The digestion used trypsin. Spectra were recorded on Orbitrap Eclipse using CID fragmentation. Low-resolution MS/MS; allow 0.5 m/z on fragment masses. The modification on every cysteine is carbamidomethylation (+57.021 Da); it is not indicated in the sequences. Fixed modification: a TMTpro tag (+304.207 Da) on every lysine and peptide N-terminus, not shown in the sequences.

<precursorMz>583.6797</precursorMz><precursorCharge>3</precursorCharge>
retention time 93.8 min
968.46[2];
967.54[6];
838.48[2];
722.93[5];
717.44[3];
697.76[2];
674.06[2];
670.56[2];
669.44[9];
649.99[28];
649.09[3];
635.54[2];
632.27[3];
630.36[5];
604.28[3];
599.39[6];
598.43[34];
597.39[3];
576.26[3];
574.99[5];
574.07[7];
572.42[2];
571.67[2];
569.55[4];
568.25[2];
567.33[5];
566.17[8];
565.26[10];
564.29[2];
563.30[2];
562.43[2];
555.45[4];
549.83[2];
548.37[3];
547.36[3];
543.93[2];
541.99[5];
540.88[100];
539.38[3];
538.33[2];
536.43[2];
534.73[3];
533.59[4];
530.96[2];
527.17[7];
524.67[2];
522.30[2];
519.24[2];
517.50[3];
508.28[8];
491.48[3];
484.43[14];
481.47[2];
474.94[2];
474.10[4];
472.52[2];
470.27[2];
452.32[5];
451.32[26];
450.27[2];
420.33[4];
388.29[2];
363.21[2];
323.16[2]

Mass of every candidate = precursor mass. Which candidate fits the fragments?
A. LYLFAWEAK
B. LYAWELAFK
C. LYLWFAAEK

Choice B (LYAWELAFK). b and y ion matches: 2 for A, 5 for B and 2 for C.

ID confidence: very strong, 98%
Matched peaks: 451.32 -> y1, 452.32 -> y1 iso1, 484.43 -> b5^2+, 540.88 -> b6^2+, 598.43 -> y2, 599.39 -> y2 iso1, 649.99 -> b8^2+, 669.44 -> y3, 670.56 -> y3 iso1, 967.54 -> b5, 968.46 -> b5 iso1